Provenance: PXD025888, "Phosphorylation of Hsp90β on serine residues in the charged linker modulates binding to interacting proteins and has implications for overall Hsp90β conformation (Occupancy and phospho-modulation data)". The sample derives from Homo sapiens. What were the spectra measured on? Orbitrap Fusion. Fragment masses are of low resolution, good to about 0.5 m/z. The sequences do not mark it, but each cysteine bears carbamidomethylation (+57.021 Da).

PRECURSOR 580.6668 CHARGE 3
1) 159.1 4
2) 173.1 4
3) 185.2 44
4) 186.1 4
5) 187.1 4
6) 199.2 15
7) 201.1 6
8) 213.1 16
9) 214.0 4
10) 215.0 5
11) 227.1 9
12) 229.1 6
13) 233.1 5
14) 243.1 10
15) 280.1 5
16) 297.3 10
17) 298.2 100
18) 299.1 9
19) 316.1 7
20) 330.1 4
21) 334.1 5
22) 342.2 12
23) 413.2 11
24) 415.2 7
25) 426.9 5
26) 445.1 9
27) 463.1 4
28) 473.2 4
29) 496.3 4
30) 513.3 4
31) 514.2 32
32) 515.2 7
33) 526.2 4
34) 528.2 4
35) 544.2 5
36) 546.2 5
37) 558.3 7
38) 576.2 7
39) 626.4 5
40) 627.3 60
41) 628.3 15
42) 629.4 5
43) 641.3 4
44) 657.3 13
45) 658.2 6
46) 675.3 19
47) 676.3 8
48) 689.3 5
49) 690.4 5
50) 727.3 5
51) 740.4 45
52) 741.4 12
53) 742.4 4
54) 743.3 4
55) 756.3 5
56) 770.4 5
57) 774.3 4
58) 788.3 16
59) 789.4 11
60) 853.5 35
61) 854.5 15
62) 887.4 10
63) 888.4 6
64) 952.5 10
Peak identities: 298.2 [y2 +IR(+10)], 413.2 [y3 +D], 514.2 [y4 +T], 627.3 [y5 +I], 740.4 [y6 +L], 853.5 [y7 +L], 952.5 [y8 +V], 213.1 [b2 +VL], 342.2 [b3 +E], 473.2 [b4 +M], 675.3 [b6 +SD], 788.3 [b7 +I], 887.4 [b8 +V], 280.1 [y2-18], 496.3 [y4-18], 657.3 [b6-18], 770.4 [b7-18], 445.1 [a4], 185.2 [y1 or a2], 515.2 [y4 13C], 628.3 [y5 13C], 658.2 [b6-18 13C], 676.3 [b6 13C], 741.4 [y6 13C], 854.5 [y7 13C], 888.4 [b8 13C]
Best candidate: VLEMSDIVLLITDIR(+10) (prob. 0.99)
Mods: a heavy SILAC label on R15; Monoisotopic mass: 1738.9778 Da; Precursor mass error: +0.4 ppm; Intensity explained: 70%; Cleavages seen: 11 of 14; Source protein: Guanine nucleotide-binding protein-like 1 (GNL1, P36915); Residues: 184-198; Organism: Homo sapiens